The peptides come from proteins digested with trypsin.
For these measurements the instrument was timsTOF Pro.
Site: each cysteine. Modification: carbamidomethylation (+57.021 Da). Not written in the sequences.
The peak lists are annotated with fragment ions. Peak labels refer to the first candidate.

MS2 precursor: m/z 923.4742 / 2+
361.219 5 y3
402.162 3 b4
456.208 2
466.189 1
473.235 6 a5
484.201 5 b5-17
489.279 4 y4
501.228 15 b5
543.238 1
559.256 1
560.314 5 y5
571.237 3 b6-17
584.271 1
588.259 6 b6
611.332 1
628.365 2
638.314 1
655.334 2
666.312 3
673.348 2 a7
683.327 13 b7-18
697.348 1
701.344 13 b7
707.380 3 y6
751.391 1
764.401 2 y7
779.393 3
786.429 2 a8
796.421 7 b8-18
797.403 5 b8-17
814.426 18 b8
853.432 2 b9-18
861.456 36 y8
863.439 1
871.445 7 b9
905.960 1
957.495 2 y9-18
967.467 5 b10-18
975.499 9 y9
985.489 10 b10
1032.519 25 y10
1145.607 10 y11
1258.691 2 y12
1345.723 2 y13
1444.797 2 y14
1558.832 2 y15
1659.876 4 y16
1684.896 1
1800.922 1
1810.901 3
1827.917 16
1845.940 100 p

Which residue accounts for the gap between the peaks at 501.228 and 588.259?
The spacing of 87.031 matches serine (S), whose residue mass is 87.032.

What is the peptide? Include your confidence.
GETNVSLLGNPGFAQSVR
Posterior probability: 99%